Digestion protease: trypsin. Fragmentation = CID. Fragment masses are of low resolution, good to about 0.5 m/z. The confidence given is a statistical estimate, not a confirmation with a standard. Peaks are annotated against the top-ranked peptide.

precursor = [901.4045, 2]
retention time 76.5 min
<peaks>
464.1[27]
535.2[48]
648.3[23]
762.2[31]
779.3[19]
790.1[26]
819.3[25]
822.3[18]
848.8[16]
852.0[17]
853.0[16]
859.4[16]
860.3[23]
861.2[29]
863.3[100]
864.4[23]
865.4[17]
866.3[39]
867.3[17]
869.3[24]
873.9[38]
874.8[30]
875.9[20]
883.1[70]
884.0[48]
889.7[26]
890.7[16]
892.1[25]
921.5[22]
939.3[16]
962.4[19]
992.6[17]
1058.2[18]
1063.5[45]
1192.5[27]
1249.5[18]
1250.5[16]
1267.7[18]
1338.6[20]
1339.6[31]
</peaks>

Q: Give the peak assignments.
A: y3+ (464.1); y4+ (535.2); y5+ (648.3); y6+ (762.2); y7+ (863.3); y8+ (962.4); y9+ (1063.5); y10+ (1192.5); y11+ (1339.6); y13++ (779.3); b8+ (939.3); b12+ (1338.6); b7-H2O+ (822.3); b11-H2O+ (1249.5); y7+ isotope (864.4)

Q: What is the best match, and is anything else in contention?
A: EDAFFETVTNLAC(+57.02)ER 99%